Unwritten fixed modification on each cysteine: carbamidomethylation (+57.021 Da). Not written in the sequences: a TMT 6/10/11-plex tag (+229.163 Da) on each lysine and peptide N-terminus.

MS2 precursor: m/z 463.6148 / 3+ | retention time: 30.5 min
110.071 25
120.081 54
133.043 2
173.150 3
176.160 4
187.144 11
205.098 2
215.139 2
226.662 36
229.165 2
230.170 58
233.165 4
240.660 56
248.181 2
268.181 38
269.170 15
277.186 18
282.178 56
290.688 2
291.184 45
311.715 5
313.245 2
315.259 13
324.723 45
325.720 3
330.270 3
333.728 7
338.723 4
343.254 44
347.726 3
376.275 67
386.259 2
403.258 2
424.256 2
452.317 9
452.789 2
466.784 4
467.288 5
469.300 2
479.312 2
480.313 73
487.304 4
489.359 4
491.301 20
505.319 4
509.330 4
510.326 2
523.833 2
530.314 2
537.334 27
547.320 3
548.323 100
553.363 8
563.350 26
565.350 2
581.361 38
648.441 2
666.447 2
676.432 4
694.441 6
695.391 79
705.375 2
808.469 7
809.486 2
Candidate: LHTLFGDK, probability 99%
Formula: C59[13C]8H107N13[15N]2O16 | Monoisotopic mass: 1387.8229 Da | Error: -0.3 ppm | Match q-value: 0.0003 | Protein match: Albumin (ALB, P02768) | Residues: 90-97 | Peptide ends: one end was not made by the enzyme | Residues the ladder does not order: none
Fragment annotation: H immonium (110.07); F immonium (120.08); TL-CO internal (187.14); FG internal (205.10); TL internal (215.14); intact tag (230.17); b_2 2+ (240.66); b_3-H2O 2+ (282.18); b_3 2+ (291.18); a_1 (315.26); b_4-H2O 2+ (338.72); b_1 (343.25); b_4 2+ (347.73); y_1 (376.28); a_2 (452.32); b_2 (480.31); y_2 (491.30); y_3-H2O (530.31); y_3 (548.32); a_3 (553.36); b_3-H2O (563.35); b_3 (581.36); a_4 (666.45); b_4-H2O (676.43); b_4 (694.44); y_4 (695.39); y_5 (808.47)

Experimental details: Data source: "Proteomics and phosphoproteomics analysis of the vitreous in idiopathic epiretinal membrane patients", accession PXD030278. Organism: Homo sapiens. Experimental condition: material: vitreous humor. The proteins were cleaved with trypsin. Note that the data were acquired on Orbitrap Exploris 480 with HCD fragmentation.